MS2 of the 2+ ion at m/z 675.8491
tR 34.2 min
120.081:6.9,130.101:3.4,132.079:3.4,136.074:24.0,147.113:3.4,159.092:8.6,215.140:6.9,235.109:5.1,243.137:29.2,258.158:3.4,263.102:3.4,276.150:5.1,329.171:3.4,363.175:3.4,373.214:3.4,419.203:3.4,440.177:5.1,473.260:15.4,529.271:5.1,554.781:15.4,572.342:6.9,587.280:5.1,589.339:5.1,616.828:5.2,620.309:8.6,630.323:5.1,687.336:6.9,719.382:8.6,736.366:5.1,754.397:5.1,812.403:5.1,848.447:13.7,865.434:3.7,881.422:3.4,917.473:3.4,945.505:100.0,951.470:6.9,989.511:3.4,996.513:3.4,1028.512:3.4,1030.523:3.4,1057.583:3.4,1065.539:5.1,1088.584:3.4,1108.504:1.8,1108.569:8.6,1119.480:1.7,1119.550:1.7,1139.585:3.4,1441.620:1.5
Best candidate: ELYPSFQLPEK
Reliability: confident, 99%
Modified residues: none
Elemental formula: C64H95N13O19
Calculated mass: 1349.6867 Da
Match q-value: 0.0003
Neutral mass: 1349.684 Da
Stretches of unproven order: E1-L2, S5-L8
What each peak is:
- Imm-F, 120.081
- Imm-Y, 136.074
- y1, 147.113
- a2, 215.140
- int. SF, 235.109
- b2, 243.137
- y2, 276.150
- y3, 373.214
- y8 2+, 473.260
- y9 2+, 554.781
- y7, 848.447
- y8, 945.505
- y9, 1108.569

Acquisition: Species of origin: Actinidia chinensis. Proteins were proteolysed with trypsin. MS instrument: TripleTOF 6600.